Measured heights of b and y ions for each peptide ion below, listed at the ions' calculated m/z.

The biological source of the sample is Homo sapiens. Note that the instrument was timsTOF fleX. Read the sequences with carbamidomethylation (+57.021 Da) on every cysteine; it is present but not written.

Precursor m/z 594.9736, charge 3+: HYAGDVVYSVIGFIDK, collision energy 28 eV
453.211 70 b8++
496.727 21 b9++
521.284 69 y9++
544.215 100 b5
579.314 47 y5
643.283 59 b6
692.398 74 y6
742.352 50 b7
791.466 38 y7
878.498 40 y8
992.447 75 b9
1041.562 10 y9
1091.516 51 b10

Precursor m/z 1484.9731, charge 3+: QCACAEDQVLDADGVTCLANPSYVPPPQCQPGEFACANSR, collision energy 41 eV
447.231 45 y4
607.262 32 y5
678.299 18 y6
720.244 45 b6
825.367 16 y7
908.399 100 y16++
957.933 51 y17++
1011.431 18 y9
1108.484 41 y10
1131.507 36 y20++
1175.482 24 b10
1188.528 34 y21++
1411.128 34 y25++

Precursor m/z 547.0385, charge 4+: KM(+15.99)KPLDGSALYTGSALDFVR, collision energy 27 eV
404.233 23 b3
421.256 35 y3
437.229 21 b8++
472.747 61 b9++
483.256 38 y9++
529.289 22 b10++
536.283 100 y4
610.821 62 b11++
614.369 31 b5
649.367 82 y5
689.855 23 b13++
720.404 29 y6
729.396 19 b6
733.371 30 b14++
768.890 34 b15++
786.418 5 b7
807.436 42 y7
864.457 16 y8
873.450 16 b8
944.487 7 b9
965.505 26 y9
1057.571 9 b10
1220.634 22 b11

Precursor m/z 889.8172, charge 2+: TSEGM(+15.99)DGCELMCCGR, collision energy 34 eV
232.140 70 y2
392.171 83 y3
552.202 75 y4
637.213 31 b6
683.242 41 y5
796.326 72 y6
854.266 13 b8
925.369 100 y7
983.308 55 b9
1096.392 49 b10
1142.421 51 y9
1227.433 31 b11
1257.448 56 y10

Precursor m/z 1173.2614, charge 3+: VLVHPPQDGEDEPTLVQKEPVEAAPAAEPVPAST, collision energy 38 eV
375.187 49 y4
474.256 67 y5
571.309 65 y6
700.351 62 y7
771.388 86 y8
863.936 14 b16++
886.478 57 b8
939.478 49 y10
1010.515 46 y11
1056.534 56 b19++
1154.595 100 b21++
1219.116 48 b22++
1290.153 67 b24++
1406.716 51 y15
1474.238 51 b28++
1572.298 71 b30++